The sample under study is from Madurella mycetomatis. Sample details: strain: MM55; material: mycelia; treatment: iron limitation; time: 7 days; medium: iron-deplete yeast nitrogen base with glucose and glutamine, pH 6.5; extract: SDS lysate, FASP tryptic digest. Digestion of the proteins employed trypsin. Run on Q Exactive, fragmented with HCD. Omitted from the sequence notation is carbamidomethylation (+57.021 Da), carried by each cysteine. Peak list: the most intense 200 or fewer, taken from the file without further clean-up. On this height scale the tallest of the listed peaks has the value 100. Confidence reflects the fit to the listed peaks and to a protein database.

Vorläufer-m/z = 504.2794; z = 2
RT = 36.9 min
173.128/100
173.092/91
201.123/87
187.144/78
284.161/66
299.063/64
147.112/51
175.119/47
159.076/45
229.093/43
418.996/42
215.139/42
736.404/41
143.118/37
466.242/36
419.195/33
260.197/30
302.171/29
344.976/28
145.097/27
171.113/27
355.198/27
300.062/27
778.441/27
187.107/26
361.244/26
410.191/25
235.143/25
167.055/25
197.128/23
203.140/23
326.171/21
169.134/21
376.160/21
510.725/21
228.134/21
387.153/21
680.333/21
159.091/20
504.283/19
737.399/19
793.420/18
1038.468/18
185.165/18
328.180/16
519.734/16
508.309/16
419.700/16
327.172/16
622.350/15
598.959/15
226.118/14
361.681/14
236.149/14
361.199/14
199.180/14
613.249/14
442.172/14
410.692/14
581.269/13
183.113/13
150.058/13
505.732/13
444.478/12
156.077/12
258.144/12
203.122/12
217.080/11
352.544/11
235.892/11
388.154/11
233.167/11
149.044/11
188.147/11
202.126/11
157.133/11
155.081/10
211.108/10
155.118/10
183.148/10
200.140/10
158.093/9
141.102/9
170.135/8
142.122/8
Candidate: TGLNNFTLK [very likely]
Modifications: none | Bond coverage: 7 of 8 | Protein's organism: Madurella mycetomatis | Observed mass: 1006.544 Da
Fragment matches: 147.112 y1, 159.076 b2, 260.197 y2, 361.244 y3, 508.309 y4, 622.350 y5, 736.404 y6
Probable co-eluting peptide: TLLVDYGAR/2 at m/z 504.28, with 175.119 y1, 215.139 b2, 466.242 y4, 581.269 y5, 680.333 y6, 793.420 y7